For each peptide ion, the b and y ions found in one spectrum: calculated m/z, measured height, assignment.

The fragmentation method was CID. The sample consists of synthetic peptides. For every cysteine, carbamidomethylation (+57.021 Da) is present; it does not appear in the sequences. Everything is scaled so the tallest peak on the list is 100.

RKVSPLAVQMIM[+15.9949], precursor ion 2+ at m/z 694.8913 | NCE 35
279.14 23 y2
285.20 3 b2
341.22 1 b6++
376.74 3 b7++
384.27 10 b3
410.18 12 y3
426.28 8 b8++
471.30 13 b4
490.31 19 b9++
538.24 23 y4
555.83 73 b10++
568.36 3 b5
612.37 100 b11++
616.84 2 y11++
637.30 12 y5
681.44 22 b6
708.34 2 y6
752.48 41 b7
851.55 82 b8
918.48 13 y8
979.60 47 b9
1005.51 8 y9
1104.58 1 y10
1110.65 42 b10
1223.73 20 b11

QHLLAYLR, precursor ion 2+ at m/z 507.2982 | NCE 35
175.12 10 y1
266.12 17 b2
288.20 26 y2
363.70 6 b6++
379.21 19 b3
443.27 12 y7++
451.27 74 y3
492.29 5 b4
522.30 96 y4
563.33 5 b5
635.39 80 y5
726.39 2 b6
748.47 100 y6
839.48 2 b7

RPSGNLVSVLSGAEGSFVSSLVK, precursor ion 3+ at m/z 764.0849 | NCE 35
246.18 2 y2
359.27 3 y3
446.30 34 y4
455.76 3 b9++
512.26 5 b5
533.33 22 y5
555.82 11 b11++
562.30 1 y11++
584.33 3 b12++
590.81 2 y12++
619.85 23 b13++
625.34 3 b6
632.40 14 y6
634.33 7 y13++
684.37 48 b14++
690.87 4 y14++
712.88 19 b15++
724.41 6 b7
740.41 3 y15++
756.39 5 b16++
779.47 14 y7
811.44 3 b8
829.93 14 b17++
866.50 15 y8
879.46 32 b18++
910.51 7 b9
923.52 100 y9
966.49 8 b20++
1023.04 5 b21++
1023.59 17 b10
1052.56 13 y10
1072.57 62 b22++
1110.63 2 b11
1123.60 4 y11
1167.65 1 b12
1180.62 8 y12
1267.65 4 y13

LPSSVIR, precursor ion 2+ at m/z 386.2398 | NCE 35
175.12 3 y1
211.14 13 b2
281.17 2 y5++
288.20 3 y2
298.18 1 b3
329.70 100 y6++
474.30 6 y4
484.28 1 b5
561.34 37 y5
658.39 15 y6

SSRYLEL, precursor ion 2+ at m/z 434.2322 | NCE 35
132.10 16 y1
175.07 3 b2
261.14 12 y2
304.16 3 b5++
331.17 5 b3
368.68 39 b6++
374.23 2 y3
390.72 1 y6++
494.24 4 b4
537.29 3 y4
607.32 54 b5
693.39 5 y5
736.36 100 b6